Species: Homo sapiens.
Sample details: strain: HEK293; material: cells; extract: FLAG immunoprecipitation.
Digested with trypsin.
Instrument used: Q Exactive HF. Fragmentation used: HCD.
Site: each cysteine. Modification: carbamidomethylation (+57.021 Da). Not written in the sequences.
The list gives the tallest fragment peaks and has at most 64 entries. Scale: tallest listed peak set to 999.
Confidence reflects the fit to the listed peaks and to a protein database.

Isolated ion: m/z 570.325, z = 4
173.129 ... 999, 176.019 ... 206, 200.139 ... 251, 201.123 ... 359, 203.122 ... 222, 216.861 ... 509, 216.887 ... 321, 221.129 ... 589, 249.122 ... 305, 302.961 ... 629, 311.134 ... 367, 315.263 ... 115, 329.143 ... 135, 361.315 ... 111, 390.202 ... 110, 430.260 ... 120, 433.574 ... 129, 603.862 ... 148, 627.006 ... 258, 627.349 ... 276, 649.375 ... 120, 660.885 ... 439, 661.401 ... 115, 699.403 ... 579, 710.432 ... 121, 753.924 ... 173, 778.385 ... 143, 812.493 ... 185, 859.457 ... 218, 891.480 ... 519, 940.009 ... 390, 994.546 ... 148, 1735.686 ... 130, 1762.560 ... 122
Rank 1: SLAKPSTSSVNVLGHKELPSVK - very likely, 90%
PTMs: none; Calculated monoisotopic mass: 2277.2692 Da; Intensity explained: 41%; Cleavages seen: 9 of 21; Species: Homo sapiens; Precursor neutral mass: 2277.271 Da; Order not fixed by the main ion series: S1-L2, A3-K4, S6-S8, V12-L13, G14-L18, P19-K22
Peak identities: 173.129 -> a2, 201.123 -> b2, 430.260 -> y4, 603.862 -> y11++, 627.006 -> y18+++, 660.885 -> y12++, 710.432 -> y13++, 753.924 -> y14++, 859.457 -> b9, 891.480 -> y17++, 940.009 -> y18++, 994.546 -> y9